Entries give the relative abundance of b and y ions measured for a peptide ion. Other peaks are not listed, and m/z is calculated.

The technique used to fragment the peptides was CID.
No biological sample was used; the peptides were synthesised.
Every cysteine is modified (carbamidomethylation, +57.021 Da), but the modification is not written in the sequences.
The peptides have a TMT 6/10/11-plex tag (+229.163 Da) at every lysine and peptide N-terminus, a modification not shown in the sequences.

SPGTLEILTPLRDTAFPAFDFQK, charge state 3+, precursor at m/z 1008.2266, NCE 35
317.202:0.10 <b1>
376.276:0.11 <y1>
471.276:0.02 <b3>
504.334:0.06 <y2>
541.298:0.04 <y7 2+>
572.324:0.05 <b4>
614.832:0.02 <y8 2+>
650.350:0.03 <y9 2+>
651.403:0.52 <y3>
685.408:0.05 <b5>
754.456:0.08 <b12 2+>
766.430:0.10 <y4>
811.969:0.40 <b13 2+>
814.451:0.22 <b6>
836.438:0.05 <y12 2+>
862.493:0.09 <b14 2+>
892.980:0.03 <y13 2+>
898.012:0.17 <b15 2+>
913.498:0.10 <y5>
927.535:0.15 <b7>
941.507:0.11 <y14 2+>
971.546:0.45 <b16 2+>
984.535:0.11 <y6>
992.031:0.07 <y15 2+>
1020.072:0.02 <b17 2+>
1040.619:0.10 <b8>
1048.573:0.12 <y16 2+>
1055.591:0.08 <b18 2+>
1081.588:0.37 <y7>
1105.115:0.33 <y17 2+>
1129.125:0.11 <b19 2+>
1141.667:0.11 <b9>
1169.636:0.10 <y18 2+>
1186.639:0.96 <b20 2+>
1226.178:0.09 <y19 2+>
1228.656:0.10 <y8>
1238.719:0.02 <b10>
1260.173:0.03 <b21 2+>
1276.702:0.05 <y20 2+>
1299.693:0.06 <y9>
1305.213:0.04 <y21 2+>
1324.202:0.17 <b22 2+>
1351.803:0.02 <b11>
1353.739:1.00 <y22 2+>
1400.741:0.16 <y10>
1515.768:0.05 <y11>
1622.932:0.02 <b13>
1795.016:0.01 <b15>
1882.006:0.03 <y14>
1942.085:0.04 <b16>

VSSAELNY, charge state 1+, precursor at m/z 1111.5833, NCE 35
329.239:0.06 <b1>
416.271:0.08 <b2>
503.303:0.14 <b3>
574.340:0.21 <b4>
703.382:1.00 <b5>
783.352:0.01 <y7>
816.466:0.77 <b6>
930.509:0.88 <b7>

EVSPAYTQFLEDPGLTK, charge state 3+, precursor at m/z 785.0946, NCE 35
359.213:0.02 <b1>
372.744:0.15 <y5 2+>
376.276:0.35 <y1>
430.258:0.01 <y6 2+>
458.281:0.07 <b2>
477.323:0.65 <y2>
494.779:0.02 <y7 2+>
545.313:0.18 <b3>
590.407:0.26 <y3>
624.855:0.02 <y9 2+>
642.366:0.02 <b4>
647.429:0.12 <y4>
688.885:0.01 <y10 2+>
713.403:0.20 <b5>
739.409:0.13 <y11 2+>
744.482:1.00 <y5>
859.509:0.52 <y6>
876.466:0.35 <b6>
977.514:0.12 <b7>
988.551:0.32 <y7>
998.035:0.02 <y16 2+>
1101.635:0.05 <y8>
1105.573:0.20 <b8>
1248.704:0.02 <y9>
1252.641:0.09 <b9>
1365.725:0.01 <b10>
1376.762:0.01 <y10>
1494.768:0.06 <b11>
1609.795:0.13 <b12>

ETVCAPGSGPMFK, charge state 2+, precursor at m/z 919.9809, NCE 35
359.213:0.21 <b1>
376.276:0.35 <y1>
448.249:0.01 <y6 2+>
460.260:0.28 <b2>
476.760:0.02 <y7 2+>
523.344:0.15 <y2>
525.286:0.07 <y8 2+>
559.329:0.31 <b3>
560.805:0.17 <y9 2+>
654.385:0.02 <y3>
690.354:0.03 <y11 2+>
719.360:0.58 <b4>
740.878:0.02 <y12 2+>
751.437:0.21 <y4>
790.397:0.84 <b5>
808.459:0.32 <y5>
887.449:0.13 <b6>
895.491:0.12 <y6>
944.471:0.05 <b7>
952.512:0.12 <y7>
1031.503:0.15 <b8>
1049.565:1.00 <y8>
1088.524:0.08 <b9>
1120.602:0.19 <y9>
1280.633:0.14 <y10>
1316.618:0.04 <b11>
1379.701:0.05 <y11>
1463.686:0.03 <b12>
1480.749:0.03 <y12>

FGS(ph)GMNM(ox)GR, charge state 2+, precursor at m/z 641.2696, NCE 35
232.140:0.01 <y2>
377.239:0.05 <b1>
379.176:0.02 <y3>
434.260:0.03 <b2>
453.154:0.02 <y8 2+>
493.219:0.06 <y4>
601.258:1.00 <b3>
624.259:0.07 <y5>
681.281:0.40 <y6>
789.320:0.08 <b5>
848.279:0.02 <y7>
903.363:0.05 <b6>
905.301:0.03 <y8>
1050.399:0.02 <b7>
1107.420:0.03 <b8>

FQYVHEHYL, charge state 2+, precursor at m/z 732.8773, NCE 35
295.165:0.02 <y2>
377.239:0.01 <b1>
432.224:0.10 <y3>
452.748:0.02 <b5 2+>
505.297:0.03 <b2>
517.269:0.16 <b6 2+>
544.762:0.02 <y8 2+>
561.267:0.04 <y4>
585.798:1.00 <b7 2+>
667.330:0.94 <b8 2+>
668.361:0.15 <b3>
698.326:0.07 <y5>
767.429:0.16 <b4>
797.394:0.02 <y6>
904.488:0.16 <b5>
1033.530:0.33 <b6>
1088.516:0.01 <y8>
1170.589:0.01 <b7>

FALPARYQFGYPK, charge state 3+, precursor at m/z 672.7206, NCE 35
237.168:0.03 <y2 2+>
318.700:0.04 <y3 2+>
376.276:0.22 <y1>
377.239:0.25 <b1>
420.744:0.06 <y5 2+>
443.279:0.23 <b6 2+>
448.276:0.37 <b2>
473.328:0.96 <y2>
524.811:0.08 <b7 2+>
561.360:0.63 <b3>
566.305:0.03 <y7 2+>
588.840:0.09 <b8 2+>
636.392:0.11 <y3>
644.356:0.14 <y8 2+>
658.413:0.10 <b4>
662.374:0.09 <b9 2+>
679.875:0.01 <y9 2+>
690.885:0.20 <b10 2+>
693.413:0.31 <y4>
728.401:0.79 <y10 2+>
729.450:0.23 <b5>
772.417:0.35 <b11 2+>
784.943:0.45 <y11 2+>
820.462:1.00 <y12 2+>
840.482:0.28 <y5>
885.551:0.06 <b6>
968.540:0.05 <y6>
1131.604:0.08 <y7>
1176.673:0.03 <b8>
1323.741:0.02 <b9>
1380.763:0.02 <b10>
1455.795:0.03 <y10>
1543.826:0.11 <b11>

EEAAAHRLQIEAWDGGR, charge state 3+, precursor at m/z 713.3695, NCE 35
289.162:0.21 <y3>
331.156:0.01 <y6 2+>
359.213:0.03 <b1>
404.189:0.01 <y4>
488.255:0.05 <b2>
497.767:0.03 <b7 2+>
554.309:0.04 <b8 2+>
559.292:0.02 <b3>
590.268:0.01 <y5>
618.338:0.07 <b9 2+>
630.330:0.05 <b4>
650.841:0.02 <y11 2+>
661.305:0.08 <y6>
674.880:0.04 <b10 2+>
701.367:0.08 <b5>
739.402:0.17 <b11 2+>
754.889:0.01 <y13 2+>
774.920:0.09 <b12 2+>
790.348:0.05 <y7>
825.927:0.09 <y15 2+>
867.960:0.06 <b13 2+>
890.448:0.08 <y16 2+>
903.432:0.03 <y8>
925.473:1.00 <b14 2+>
953.984:0.04 <b15 2+>
982.495:0.08 <b16 2+>
1031.490:0.02 <y9>
1144.575:0.04 <y10>

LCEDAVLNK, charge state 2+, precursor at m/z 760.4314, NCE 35
343.254:0.18 <b1>
376.276:0.27 <y1>
490.319:0.31 <y2>
503.285:0.12 <b2>
589.308:0.03 <y8 2+>
603.403:0.47 <y3>
632.328:0.20 <b3>
702.471:0.23 <y4>
747.354:1.00 <b4>
773.508:0.88 <y5>
818.392:0.32 <b5>
888.535:0.29 <y6>
917.460:0.41 <b6>
1017.578:0.15 <y7>
1030.544:0.25 <b7>
1144.587:0.20 <b8>
1177.608:0.28 <y8>

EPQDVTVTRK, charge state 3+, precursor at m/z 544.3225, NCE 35
359.213:0.12 <b1>
376.276:0.09 <y1>
417.274:0.02 <y5 2+>
456.266:0.01 <b2>
466.808:1.00 <y6 2+>
524.322:0.12 <y7 2+>
532.377:0.13 <y2>
584.324:0.02 <b3>
588.351:0.02 <y8 2+>
628.346:0.06 <b9 2+>
633.424:0.02 <y3>
636.877:0.27 <y9 2+>
699.351:0.40 <b4>
798.419:0.02 <b5>
932.609:0.01 <y6>